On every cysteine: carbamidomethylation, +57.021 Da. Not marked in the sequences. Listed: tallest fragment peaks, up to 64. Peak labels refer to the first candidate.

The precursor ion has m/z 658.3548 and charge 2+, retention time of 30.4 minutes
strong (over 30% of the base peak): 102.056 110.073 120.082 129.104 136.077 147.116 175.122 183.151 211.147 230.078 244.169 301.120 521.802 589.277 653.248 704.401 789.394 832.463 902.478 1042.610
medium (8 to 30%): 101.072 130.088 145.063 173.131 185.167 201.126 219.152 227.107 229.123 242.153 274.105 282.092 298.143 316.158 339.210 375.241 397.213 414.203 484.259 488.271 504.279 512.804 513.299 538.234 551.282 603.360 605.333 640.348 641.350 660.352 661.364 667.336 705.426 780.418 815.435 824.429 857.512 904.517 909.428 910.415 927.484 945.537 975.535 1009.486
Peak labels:
175.12 y1 +R
375.24 y3 +SI
504.28 y4 +E
603.36 y5 +V
704.40 y6 +T
832.46 y7 +Q
945.54 y8 +I
1042.61 y9 +P
521.80 y9^2+
145.06 b2 +SG
274.11 b3 +E
815.44 y7-17
512.80 y9-18^2+
513.30 y9-17^2+
397.21 internal GEPI
101.07 Q immonium
102.06 E immonium
Interpretation: SGEPIQTVESIR
Certainty: confident
Molecular formula: C55H94N16O21
Calculated mass: 1314.6779 Da
Intensity explained: 32%
Source protein: Regulation of nuclear pre-mRNA domain-containing protein 2 (RPRD2, Q5VT52)
Protein positions: 1099-1110
Measured neutral mass: 1314.695 Da
Cleavage: one end was not made by the enzyme

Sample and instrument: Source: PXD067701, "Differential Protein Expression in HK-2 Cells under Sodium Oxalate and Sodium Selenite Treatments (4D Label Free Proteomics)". Biological source: Homo sapiens. Conditions of this sample: strain: HK-2; material: cells. Protease for the digest: trypsin. Instrument: Q Exactive (fragmentation by HCD).